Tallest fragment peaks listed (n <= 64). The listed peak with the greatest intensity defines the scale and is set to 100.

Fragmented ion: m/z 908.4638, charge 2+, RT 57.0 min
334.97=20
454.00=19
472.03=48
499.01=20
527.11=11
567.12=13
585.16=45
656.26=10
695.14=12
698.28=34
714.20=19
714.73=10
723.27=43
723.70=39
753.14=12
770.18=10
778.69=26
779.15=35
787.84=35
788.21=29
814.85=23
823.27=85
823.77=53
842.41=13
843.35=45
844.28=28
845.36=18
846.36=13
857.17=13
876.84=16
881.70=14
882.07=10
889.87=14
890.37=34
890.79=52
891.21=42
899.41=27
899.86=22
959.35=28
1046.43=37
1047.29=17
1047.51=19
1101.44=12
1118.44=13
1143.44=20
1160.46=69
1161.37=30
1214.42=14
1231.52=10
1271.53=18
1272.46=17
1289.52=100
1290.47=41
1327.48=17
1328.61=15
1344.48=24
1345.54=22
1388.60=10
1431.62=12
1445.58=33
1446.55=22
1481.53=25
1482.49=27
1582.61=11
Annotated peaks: [(334.97, "y(3)"), (472.03, "y(4)"), (585.16, "y(5)"), (698.28, "y(6)"), (845.36, "y(7)"), (959.35, "y(8)"), (1046.43, "y(9)"), (1160.46, "y(10)"), (1289.52, "y(11)"), (1388.60, "y(12)"), (1445.58, "y(13)"), (723.27, "y(13)^2"), (787.84, "y(14)^2"), (823.27, "y(15)^2"), (527.11, "b(6)"), (656.26, "b(7)"), (770.18, "b(8)"), (857.17, "b(9)"), (1118.44, "b(11)"), (1231.52, "b(12)"), (1344.48, "b(13)"), (1481.53, "b(14)"), (1582.61, "b(15)"), (567.12, "y(5)-H2O"), (1143.44, "y(10)-NH3"), (1271.53, "y(11)-H2O"), (753.14, "b(8)-NH3"), (1101.44, "b(11)-NH3"), (1214.42, "b(12)-NH3"), (1327.48, "b(13)-NH3"), (899.41, "parent-H2O^2"), (1047.29, "y(9)+i"), (1161.37, "y(10)+i"), (1290.47, "y(11)+i"), (1328.61, "b(13)-NH3+i"), (1345.54, "b(13)+i"), (1446.55, "y(13)+i"), (1482.49, "b(14)+i")]
Proposed sequence: GIAEGVENSNFLLHTSK (0.99)
Molecular formula: C79H126N22O27
Error: -1.8 ppm
Matched intensity: 62%
Bonds covered: 14 of 16
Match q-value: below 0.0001
Precursor neutral mass: 1814.913 Da
Residues whose order the peaks leave open: G1-I2, S16-K17

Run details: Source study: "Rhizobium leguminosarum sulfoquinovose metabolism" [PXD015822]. The sample originates from Rhizobium cf. leguminosarum. The sample: material: whole cell lysate; treatment: sulfoquinovose. Enzyme: trypsin. Setup: LTQ Orbitrap Elite, CID. MS2 resolution: low (0.5 m/z tolerance).